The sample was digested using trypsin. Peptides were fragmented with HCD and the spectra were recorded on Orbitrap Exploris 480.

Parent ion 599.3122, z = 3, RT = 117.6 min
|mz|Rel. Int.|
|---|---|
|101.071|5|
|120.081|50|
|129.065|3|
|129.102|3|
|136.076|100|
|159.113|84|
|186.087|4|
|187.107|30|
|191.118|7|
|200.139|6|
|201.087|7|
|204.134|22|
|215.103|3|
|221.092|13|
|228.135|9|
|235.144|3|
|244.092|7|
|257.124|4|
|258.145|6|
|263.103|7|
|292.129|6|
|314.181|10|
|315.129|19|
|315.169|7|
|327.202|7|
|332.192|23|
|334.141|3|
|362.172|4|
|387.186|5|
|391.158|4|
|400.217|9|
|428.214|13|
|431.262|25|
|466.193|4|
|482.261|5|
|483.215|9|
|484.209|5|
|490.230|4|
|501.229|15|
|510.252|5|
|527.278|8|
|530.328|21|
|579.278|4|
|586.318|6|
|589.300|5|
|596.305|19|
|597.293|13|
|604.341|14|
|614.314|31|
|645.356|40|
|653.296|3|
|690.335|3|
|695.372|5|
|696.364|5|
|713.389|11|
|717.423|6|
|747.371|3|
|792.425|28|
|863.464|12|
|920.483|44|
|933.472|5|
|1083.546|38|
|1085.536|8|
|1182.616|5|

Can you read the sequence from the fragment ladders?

Given a precursor m/z of 599.3122 and a charge of 3+, the neutral mass equals 1794.915 Da.

Start at 19.018 (water plus a proton) and follow the y series from the C-terminus:
y2 204.134: +185.116 = a gap that could be G + K
y3 332.192: +128.058 = Q
y4 431.262: +99.070 = V
y5 530.328: +99.066 = V
y6 645.356: +115.028 = D
y7 792.425: +147.069 = F
y8 863.464: +71.039 = A
y9 920.483: +57.019 = G
y10 1083.546: +163.063 = Y
y11 1182.616: +99.070 = V
Last y ion to whole peptide (MH+): 613.31 = a gap of unknown composition

b ions: N-terminus first, starting mass one proton (1.007):
b2 187.107: +186.100 = a gap that could be S + V
b3 258.145: +71.038 = A
b4 387.186: +129.041 = E
b5 501.229: +114.043 = N
b6 614.314: +113.085 = L/I
b7 713.389: +99.075 = V
b9 933.472: +220.083 = a gap that could be G + Y

So far the sequence reads <186.100>AENLVYGAFDVVQ<185.116>, with masses in place of the unread parts. L = Leu or Ile.

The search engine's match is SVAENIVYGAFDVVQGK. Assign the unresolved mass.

SV accounts for the 186.100 gap (calc. 186.100).
GK accounts for the 185.116 gap (calc. 185.116).
Whole peptide: calculated 1794.915 Da, measured 1794.915.

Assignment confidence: 0.99
Interpreted peaks: 101.071 (immonium Q), 120.081 (immonium F), 129.065 (int GA), 129.102 (y1-18), 136.076 (immonium Y), 159.113 (a2), 186.087 (int QG), 187.107 (b2), 200.139 (int NI-28), 201.087 (int AE), 204.134 (y2), 215.103 (int DV), 221.092 (int YG), 228.135 (int NI), 244.092 (int EN), 258.145 (b3), 263.103 (int FD), 292.129 (int YGA), 314.181 (y3-18), 315.129 (int AEN), 315.169 (y3-17), 327.202 (int NIV), 332.192 (y3), 334.141 (int AFD), 362.172 (int FDV), 387.186 (b4), 391.158 (int GAFD), 428.214 (int AENI), 431.262 (y4), 483.215 (b5-18), 484.209 (b5-17), 501.229 (b5), 530.328 (y5), 586.318 (a6), 596.305 (b6-18), 597.293 (b6-17), 614.314 (b6), 645.356 (y6), 695.372 (b7-18), 713.389 (b7), 792.425 (y7), 863.464 (y8), 920.483 (y9), 933.472 (b9), 1083.546 (y10), 1182.616 (y11)